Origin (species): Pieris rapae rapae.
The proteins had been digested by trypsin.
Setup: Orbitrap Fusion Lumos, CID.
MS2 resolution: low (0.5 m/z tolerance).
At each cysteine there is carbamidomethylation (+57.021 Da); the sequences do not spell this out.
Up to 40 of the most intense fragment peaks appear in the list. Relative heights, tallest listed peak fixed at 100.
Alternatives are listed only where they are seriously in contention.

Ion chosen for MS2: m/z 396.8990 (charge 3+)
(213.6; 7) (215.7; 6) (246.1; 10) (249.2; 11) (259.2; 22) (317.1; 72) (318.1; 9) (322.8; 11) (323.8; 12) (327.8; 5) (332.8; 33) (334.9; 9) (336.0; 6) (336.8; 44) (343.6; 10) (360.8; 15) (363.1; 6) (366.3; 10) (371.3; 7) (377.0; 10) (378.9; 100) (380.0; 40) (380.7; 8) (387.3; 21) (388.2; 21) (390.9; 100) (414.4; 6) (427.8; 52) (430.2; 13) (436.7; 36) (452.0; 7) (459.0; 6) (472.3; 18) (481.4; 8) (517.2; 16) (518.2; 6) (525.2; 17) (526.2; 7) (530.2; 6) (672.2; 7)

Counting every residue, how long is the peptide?
Length: 11 residues.

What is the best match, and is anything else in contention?
1) TRAPVFSLAAR, probability 99%

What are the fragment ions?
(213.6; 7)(b4++) (215.7; 6)(y4++) (246.1; 10)(y2) (249.2; 11)(unassigned) (259.2; 22)(y5++) (317.1; 72)(y3) (318.1; 9)(unassigned) (322.8; 11)(unassigned) (323.8; 12)(y6-H2O++) (327.8; 5)(b6-H2O++) (332.8; 33)(y6++) (334.9; 9)(unassigned) (336.0; 6)(unassigned) (336.8; 44)(b6++) (343.6; 10)(unassigned) (360.8; 15)(unassigned) (363.1; 6)(unassigned) (366.3; 10)(unassigned) (371.3; 7)(b7-H2O++) (377.0; 10)(unassigned) (378.9; 100)(unassigned) (380.0; 40)(unassigned) (380.7; 8)(b7++) (387.3; 21)(unassigned) (388.2; 21)(unassigned) (390.9; 100)(precursor-H2O+++) (414.4; 6)(unassigned) (427.8; 52)(b8-H2O++) (430.2; 13)(y4) (436.7; 36)(b8++) (452.0; 7)(unassigned) (459.0; 6)(unassigned) (472.3; 18)(b9++) (481.4; 8)(unassigned) (517.2; 16)(y5) (518.2; 6)(y5 isotope) (525.2; 17)(b5) (526.2; 7)(b5 isotope) (530.2; 6)(unassigned) (672.2; 7)(b6)

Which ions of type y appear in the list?
y2, y3, y4, y5 and y6.

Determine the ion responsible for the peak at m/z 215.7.
The peak at m/z 215.7 belongs to y4++, i.e. the last 4 residues (LAAR), charge 2+.

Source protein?
Uncharacterized protein (PIBRA_LOCUS8641, A0A9P0TIB5, Pieris brassicae), residues 167 to 177 (other genes whose proteins hold it: 1).

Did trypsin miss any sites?
The missed-cleavage count is 1, with no cut after R2.